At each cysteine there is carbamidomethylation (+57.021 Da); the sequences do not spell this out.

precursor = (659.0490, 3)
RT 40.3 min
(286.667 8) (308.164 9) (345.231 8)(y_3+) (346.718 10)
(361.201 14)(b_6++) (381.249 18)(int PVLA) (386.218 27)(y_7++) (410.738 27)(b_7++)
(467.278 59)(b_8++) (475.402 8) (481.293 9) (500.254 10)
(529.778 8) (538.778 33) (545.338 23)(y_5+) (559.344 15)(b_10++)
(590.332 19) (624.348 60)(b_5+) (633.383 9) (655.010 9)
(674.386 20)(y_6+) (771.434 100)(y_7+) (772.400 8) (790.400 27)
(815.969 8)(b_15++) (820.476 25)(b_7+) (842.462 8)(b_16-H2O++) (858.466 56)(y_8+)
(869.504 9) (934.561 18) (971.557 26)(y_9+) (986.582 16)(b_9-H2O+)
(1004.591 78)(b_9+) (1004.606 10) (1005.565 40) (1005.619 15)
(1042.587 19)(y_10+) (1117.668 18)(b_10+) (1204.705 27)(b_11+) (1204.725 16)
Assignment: ERPLQPVLALSPEISAVR, 0.50; ERPLQPVLALSPELSAVR, 0.50

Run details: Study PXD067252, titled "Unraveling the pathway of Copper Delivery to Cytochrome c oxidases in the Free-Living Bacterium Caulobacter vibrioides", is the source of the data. Origin (species): Caulobacter vibrioides NA1000. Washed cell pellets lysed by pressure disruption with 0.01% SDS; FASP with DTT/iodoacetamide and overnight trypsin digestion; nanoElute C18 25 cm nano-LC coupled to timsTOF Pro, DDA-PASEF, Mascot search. The sample: strain: NA1000; material: whole cells. Digested with trypsin. Source instrument: timsTOF Pro.